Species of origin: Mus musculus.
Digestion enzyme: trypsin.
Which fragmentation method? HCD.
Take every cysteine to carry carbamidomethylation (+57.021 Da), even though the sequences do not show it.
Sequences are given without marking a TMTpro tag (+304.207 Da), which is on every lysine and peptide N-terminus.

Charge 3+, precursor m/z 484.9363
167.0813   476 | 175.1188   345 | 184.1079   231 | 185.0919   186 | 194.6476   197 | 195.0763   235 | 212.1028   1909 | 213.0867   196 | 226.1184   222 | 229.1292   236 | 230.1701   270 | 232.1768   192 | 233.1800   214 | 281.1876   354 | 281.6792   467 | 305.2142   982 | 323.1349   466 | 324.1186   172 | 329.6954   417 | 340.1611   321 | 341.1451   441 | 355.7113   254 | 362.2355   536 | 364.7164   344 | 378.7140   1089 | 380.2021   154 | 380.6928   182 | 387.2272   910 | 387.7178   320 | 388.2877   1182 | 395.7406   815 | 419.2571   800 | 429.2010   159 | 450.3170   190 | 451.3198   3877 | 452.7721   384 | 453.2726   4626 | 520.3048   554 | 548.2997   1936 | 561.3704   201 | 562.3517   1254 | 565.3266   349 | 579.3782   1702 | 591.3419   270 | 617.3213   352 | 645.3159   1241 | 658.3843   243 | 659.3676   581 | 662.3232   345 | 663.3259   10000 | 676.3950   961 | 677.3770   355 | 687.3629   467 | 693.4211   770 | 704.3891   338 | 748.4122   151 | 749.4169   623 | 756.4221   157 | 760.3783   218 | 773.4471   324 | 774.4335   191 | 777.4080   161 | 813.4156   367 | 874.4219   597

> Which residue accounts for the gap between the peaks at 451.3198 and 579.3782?
Gap 128.0584: glutamine (Q), residue mass 128.0586.

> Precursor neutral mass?
Applying (m/z − 1.00728) × 3 yields 1451.787 Da.

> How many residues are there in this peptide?
8 residues in total.

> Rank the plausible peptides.
GGEDPNQK (confident)

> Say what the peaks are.
663.3259 is b4, 451.3198 is y1, 548.2997 is b3, 212.1028 is int(PN), 579.3782 is y2, 562.3517 is y2-17, 645.3159 is b4-18, 305.2142 is whole tag, 676.3950 is y3-17, 387.2272 is y4-17^2, 395.7406 is y4^2, 419.2571 is b2, 693.4211 is y3, 874.4219 is b6, 520.3048 is a3, 362.2355 is b1, 281.6792 is y2-17^2, 773.4471 is y4-17, 340.1611 is int(PNQ), 184.1079 is int(PN-28), 760.3783 is b5, 561.3704 is y2-18, 213.0867 is int(DP), 185.0919 is int(DP-28)

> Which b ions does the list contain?
b1, b2, b3, b4, b5 and b6.